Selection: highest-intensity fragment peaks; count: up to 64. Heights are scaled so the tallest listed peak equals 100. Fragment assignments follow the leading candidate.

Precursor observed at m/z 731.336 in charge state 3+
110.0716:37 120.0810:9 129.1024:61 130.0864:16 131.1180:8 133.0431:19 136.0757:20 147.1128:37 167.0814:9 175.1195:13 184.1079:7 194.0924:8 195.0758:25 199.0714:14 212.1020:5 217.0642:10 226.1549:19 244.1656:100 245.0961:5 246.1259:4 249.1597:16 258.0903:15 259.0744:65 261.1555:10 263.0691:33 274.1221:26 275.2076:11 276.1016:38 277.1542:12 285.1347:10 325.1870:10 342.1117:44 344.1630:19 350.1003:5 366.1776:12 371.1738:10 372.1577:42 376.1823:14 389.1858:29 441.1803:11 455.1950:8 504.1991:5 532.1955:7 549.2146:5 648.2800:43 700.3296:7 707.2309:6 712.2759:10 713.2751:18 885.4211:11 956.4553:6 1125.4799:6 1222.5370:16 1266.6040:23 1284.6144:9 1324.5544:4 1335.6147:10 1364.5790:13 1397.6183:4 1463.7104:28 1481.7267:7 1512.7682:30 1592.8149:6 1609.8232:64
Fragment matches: 147.1128 y1+; 244.1656 y2+; 885.4211 y7+; 277.1542 b2+; 129.1024 y1-H2O+; 130.0864 y1-NH3+; 226.1549 y2-H2O+; 249.1597 a2+; 366.1776 HID internal; 110.0716 imm(H); 120.0810 imm(F); 136.0757 imm(Y)
Call: IYFHGNNM[Oxidation]NSLM[Oxidation]EHIDPK, 60%; other, 40%
Neutral mass: 2190.986 Da

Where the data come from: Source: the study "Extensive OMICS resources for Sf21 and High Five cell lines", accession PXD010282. Organisms in this study: Spodoptera frugiperda and Trichoplusia ni. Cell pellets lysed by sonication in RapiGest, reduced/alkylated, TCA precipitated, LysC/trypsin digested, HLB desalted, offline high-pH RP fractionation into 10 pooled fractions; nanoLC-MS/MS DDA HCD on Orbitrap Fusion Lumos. Conditions of this sample: strain: Sf21; material: cells; extract: tryptic peptides, high pH reversed-phase prefractionated; method: MaxQuant Andromeda peak list, HCD FTMS. Protein cleavage by trypsin. Fragments with a clear isotope pattern were recalculated as singly charged ions.